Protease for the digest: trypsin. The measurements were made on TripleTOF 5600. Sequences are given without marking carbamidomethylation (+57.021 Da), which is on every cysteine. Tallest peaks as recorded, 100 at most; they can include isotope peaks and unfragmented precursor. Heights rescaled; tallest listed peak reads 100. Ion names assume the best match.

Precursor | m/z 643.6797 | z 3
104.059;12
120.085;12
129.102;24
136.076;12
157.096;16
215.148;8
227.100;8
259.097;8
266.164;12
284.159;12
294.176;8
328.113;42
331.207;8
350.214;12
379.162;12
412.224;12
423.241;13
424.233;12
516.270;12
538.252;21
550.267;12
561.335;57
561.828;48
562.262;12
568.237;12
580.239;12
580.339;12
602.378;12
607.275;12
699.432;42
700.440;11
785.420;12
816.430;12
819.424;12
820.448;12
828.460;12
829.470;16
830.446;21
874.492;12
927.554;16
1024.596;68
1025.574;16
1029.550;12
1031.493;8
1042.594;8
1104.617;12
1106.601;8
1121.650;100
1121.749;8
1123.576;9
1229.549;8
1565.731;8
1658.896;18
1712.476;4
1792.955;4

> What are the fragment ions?
602.378 -> y4 | 699.432 -> y5 | 350.214 -> y5 2+ | 828.460 -> y6 | 927.554 -> y7 | 1024.596 -> y8 | 1121.650 -> y9 | 561.335 -> y9 2+ | 1658.896 -> y14 | 157.096 -> b2 | 1104.617 -> y9-NH3 | 580.239 -> b6-H2O | 129.102 -> a2 | 328.113 -> internal PDD | 538.252 -> internal PDDPL | 700.440 -> y5 iso1

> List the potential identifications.
* GVNPDDPLPPVEPWLKR, confident

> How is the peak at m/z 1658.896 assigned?
The signal at m/z 1658.896 corresponds to y14, namely the last 14 residues (PDDPLPPVEPWLKR), charge 1+.

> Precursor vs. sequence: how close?
+0.9 ppm, based on a calculated m/z of 643.6791.